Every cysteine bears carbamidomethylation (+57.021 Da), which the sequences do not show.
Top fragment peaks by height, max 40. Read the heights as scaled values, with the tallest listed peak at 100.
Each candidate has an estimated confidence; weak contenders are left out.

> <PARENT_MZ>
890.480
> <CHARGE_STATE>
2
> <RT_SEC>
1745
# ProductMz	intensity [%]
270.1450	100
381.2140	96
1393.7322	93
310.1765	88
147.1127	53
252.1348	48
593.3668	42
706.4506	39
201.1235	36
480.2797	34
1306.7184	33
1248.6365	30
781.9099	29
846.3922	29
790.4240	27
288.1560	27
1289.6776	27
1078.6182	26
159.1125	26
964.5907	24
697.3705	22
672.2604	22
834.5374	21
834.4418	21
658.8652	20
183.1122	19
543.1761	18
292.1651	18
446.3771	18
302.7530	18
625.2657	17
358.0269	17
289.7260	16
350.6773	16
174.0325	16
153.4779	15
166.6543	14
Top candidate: LSSVSNNDEKILVAYK, firm
Explained intensity: 64%
Bond coverage: 10 of 15
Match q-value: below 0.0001
Source protein: Uncharacterized protein (Fjoh_1080, A5FL04)
Position in protein: 43-58
Species: Flavobacterium johnsoniae
Precursor neutral mass: 1778.945 Da
Stretches of unproven order: L1-S2, S5-N7, D8-K10
Fragment ions: 147.1127 (y1), 183.1122 (b2-H2O), 201.1235 (b2), 270.1450 (b3-H2O), 288.1560 (b3), 292.1651 (y2-H2O), 310.1765 (y2), 381.2140 (y3), 480.2797 (y4), 593.3668 (y5), 697.3705 (y12(2+)), 706.4506 (y6), 781.9099 (y14-NH3(2+)), 790.4240 (y14(2+)), 1078.6182 (y9), 1289.6776 (y11-NH3), 1393.7322 (y12)

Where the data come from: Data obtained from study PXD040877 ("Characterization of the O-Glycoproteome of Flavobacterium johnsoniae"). The origin of the sample is Flavobacterium johnsoniae UW101. Experimental condition: strain: UW101; extract: SDS-PAGE gel bands, trypsin digest. Proteins were cut into peptides with trypsin. These spectra were measured on Orbitrap Fusion Lumos.